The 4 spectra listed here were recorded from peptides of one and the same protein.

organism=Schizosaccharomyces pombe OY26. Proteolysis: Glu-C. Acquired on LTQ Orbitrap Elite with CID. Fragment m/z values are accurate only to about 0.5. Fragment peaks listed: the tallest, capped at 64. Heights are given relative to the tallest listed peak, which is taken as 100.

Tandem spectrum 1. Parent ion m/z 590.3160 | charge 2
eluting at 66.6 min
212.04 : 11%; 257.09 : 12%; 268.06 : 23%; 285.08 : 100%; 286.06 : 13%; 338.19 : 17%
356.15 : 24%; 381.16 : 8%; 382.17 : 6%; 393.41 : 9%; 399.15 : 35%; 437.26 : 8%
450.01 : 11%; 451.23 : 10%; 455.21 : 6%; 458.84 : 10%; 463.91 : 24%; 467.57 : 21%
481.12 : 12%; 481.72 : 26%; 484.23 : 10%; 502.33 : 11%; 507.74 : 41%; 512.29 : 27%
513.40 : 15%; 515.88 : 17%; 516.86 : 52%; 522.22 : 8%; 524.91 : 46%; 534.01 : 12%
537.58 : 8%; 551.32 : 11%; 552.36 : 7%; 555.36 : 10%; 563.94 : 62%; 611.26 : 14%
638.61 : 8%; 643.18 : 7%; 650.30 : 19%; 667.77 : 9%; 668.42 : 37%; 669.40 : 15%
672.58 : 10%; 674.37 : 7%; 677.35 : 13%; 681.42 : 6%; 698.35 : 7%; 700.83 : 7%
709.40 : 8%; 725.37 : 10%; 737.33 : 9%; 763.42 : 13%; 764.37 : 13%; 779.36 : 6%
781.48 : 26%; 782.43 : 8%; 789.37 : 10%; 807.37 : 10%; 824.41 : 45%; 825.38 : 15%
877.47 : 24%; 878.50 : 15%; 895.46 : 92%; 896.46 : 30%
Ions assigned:
y3 356.15
y4 455.21
y6 668.42
y7 781.48
y8 895.46
y9(2+) 516.86
b2 285.08
b3 399.15
b4 512.29
b5 611.26
b6 725.37
b7 824.41
b9(2+) 524.91
y3-H2O 338.19
y4-H2O 437.26
y6-H2O 650.30
y7-H2O 763.42
y7-NH3 764.37
y8-H2O 877.47
b3-H2O 381.16
b7-NH3 807.37
a2 257.09
a4 484.23
y6 M+1 669.40
y7 M+1 782.43
b7 M+1 825.38
y8-H2O M+1 878.50
y8 M+1 896.46
Candidates, best first:
#1 FHNIVNVHSL (0.99)

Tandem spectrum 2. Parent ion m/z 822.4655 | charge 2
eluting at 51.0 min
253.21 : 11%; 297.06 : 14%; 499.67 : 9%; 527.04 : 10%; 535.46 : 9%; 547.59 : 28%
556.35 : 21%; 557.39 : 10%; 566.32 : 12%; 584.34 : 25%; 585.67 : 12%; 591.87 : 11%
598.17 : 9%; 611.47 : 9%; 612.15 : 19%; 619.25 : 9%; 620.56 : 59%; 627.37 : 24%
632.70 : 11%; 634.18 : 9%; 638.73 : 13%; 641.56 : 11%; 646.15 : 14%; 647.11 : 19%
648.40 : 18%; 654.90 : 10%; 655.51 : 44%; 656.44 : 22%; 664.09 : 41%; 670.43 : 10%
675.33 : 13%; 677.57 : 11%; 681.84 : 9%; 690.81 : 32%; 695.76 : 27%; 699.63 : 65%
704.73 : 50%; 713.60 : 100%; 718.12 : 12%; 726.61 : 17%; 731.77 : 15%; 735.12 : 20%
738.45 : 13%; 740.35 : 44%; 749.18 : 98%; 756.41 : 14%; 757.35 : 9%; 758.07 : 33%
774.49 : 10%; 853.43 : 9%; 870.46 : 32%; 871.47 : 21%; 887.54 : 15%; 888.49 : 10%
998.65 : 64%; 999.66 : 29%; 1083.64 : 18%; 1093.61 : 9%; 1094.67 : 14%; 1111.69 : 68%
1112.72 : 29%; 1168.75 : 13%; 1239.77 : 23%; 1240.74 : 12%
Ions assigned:
y8 774.49
y9 888.49
b4 584.34
b5 655.51
b7 870.46
b8 998.65
b9 1111.69
b10 1168.75
b11 1239.77
b11(2+) 620.56
b12(2+) 664.09
b13(2+) 713.60
b14(2+) 749.18
b2-NH3 253.21
b4-H2O 566.32
b6-H2O 738.45
b7-NH3 853.43
b9-H2O 1093.61
b9-NH3 1094.67
a4 556.35
a5 627.37
b6 or y8-H2O 756.41
b5 M+1 656.44
b8 M+1 999.66
b9 M+1 1112.72
b11 M+1 1240.74
Candidates, best first:
#1 IRKWATNKLGASVAE (0.99)

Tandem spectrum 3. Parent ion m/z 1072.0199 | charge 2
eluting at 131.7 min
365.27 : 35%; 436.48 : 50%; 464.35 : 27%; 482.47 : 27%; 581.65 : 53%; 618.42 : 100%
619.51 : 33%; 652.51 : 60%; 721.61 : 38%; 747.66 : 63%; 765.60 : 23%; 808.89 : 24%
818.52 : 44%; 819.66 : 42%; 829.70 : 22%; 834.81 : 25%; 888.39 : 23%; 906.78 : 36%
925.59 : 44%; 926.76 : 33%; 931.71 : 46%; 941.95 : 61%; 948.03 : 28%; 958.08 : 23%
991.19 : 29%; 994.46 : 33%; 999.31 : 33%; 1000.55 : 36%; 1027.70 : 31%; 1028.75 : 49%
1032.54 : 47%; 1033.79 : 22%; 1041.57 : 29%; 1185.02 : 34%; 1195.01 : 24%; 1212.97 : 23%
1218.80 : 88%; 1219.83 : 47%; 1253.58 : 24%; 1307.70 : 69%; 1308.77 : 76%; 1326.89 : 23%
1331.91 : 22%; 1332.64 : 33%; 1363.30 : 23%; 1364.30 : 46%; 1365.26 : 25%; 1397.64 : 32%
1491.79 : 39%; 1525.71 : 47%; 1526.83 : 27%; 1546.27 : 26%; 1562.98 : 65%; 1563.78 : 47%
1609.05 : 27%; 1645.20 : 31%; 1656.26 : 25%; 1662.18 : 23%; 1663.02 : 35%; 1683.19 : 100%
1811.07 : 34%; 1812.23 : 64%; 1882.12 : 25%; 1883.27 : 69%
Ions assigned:
y5 618.42
y6 747.66
y7 818.52
y9 1032.54
y11 1218.80
y12 1331.91
y13 1491.79
y14 1562.98
y15 1662.18
b5 482.47
b7 652.51
b9 925.59
b12 1212.97
b15 1525.71
b17 1811.07
b18 1882.12
b4-H2O 365.27
b5-H2O 464.35
b6 or y10(2+) 581.65
y8 or y17(2+) 931.71
y5 M+1 619.51
b9 M+1 926.76
y11 M+1 1219.83
b15 M+1 1526.83
y14 M+1 1563.78
Candidates, best first:
#1 (pyro)-QGLTVVAC(cam)IGETLAEREANE (0.99)

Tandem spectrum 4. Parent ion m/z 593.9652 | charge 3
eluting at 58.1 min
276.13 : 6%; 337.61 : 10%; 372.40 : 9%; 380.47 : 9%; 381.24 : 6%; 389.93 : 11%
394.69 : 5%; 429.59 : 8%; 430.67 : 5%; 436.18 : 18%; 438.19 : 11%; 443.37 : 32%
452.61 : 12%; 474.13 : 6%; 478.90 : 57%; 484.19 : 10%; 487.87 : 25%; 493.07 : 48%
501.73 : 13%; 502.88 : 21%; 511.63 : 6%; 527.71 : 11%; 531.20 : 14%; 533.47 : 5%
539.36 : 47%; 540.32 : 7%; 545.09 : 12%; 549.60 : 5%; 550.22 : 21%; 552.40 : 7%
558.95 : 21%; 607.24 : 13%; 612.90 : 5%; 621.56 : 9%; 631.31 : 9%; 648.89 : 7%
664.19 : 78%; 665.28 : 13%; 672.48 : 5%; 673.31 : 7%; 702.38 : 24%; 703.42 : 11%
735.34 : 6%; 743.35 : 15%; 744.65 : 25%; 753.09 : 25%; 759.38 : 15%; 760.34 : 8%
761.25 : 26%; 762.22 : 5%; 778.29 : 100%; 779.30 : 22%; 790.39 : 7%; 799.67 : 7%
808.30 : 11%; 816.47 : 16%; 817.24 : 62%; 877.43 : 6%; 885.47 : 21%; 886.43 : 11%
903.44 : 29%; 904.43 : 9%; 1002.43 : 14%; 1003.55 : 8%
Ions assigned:
y2 276.13
y3 436.18
y4 550.22
y5 607.24
y6 664.19
y7 778.29
y8 877.43
y12(2+) 621.56
b5 539.36
b6 702.38
b7 759.38
b7(2+) 380.47
b8 816.47
b9 903.44
b10(2+) 501.73
b11(2+) 558.95
b14(2+) 673.31
b15(2+) 753.09
b16(2+) 817.24
y7-NH3 761.25
b9-H2O 885.47
b9-H2O(2+) 443.37
b5 M+1 540.32
y6 M+1 665.28
b6 M+1 703.42
y7-NH3 M+1 762.22
y7 M+1 779.30
b9-H2O M+1 886.43
b9 M+1 904.43
Candidates, best first:
#1 GLRVIYGGSVNGGNC(cam)KE (0.99)

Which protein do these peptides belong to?
Triosephosphate isomerase (tpi1, P07669).

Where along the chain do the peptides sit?
QGLTVVACIGETLAEREANE (119-138), IRKWATNKLGASVAE (188-202), GLRVIYGGSVNGGNCKE (203-219), FHNIVNVHSL (240-249).

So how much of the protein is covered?
Out of 249 residues, 62; that is 25%.